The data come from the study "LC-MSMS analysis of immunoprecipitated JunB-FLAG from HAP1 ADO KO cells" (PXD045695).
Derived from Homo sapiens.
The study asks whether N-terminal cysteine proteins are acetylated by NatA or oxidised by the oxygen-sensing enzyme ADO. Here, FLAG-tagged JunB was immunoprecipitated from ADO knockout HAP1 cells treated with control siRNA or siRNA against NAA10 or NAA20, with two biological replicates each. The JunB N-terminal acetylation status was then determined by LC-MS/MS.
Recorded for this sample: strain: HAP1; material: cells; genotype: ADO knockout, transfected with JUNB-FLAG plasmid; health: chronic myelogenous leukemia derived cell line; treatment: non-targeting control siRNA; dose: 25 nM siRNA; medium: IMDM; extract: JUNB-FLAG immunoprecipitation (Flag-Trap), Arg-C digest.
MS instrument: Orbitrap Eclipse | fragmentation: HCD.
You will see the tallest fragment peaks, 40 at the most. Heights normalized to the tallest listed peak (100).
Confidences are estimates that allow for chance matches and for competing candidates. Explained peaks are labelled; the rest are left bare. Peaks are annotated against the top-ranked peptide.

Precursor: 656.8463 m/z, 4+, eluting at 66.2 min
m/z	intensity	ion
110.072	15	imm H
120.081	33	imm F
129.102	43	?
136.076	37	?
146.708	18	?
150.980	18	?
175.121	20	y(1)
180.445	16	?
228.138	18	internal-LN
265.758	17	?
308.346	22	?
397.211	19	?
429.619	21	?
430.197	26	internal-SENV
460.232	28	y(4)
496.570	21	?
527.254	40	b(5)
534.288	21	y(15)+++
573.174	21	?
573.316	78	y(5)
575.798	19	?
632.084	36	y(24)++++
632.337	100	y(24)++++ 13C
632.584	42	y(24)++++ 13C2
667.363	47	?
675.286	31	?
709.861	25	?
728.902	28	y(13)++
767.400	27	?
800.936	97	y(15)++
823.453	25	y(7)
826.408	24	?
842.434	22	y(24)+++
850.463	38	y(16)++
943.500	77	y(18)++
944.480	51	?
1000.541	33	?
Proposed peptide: VPSENVLGEVGSGFKVAMHILNNGR - highly likely, 90%
PTMs: none | Molecular formula: C114H186N34O35S | Monoisotopic mass: 2623.3541 Da | Error: +0.8 ppm | Backbone bonds with an ion: 10 of 24 | Taxon: Homo sapiens | Precursor neutral mass: 2623.356 Da | Stretches of unproven order: P2-N5, V6-L7, G8-E9, G11-S12, G13-M18, H19-I20, N22-G24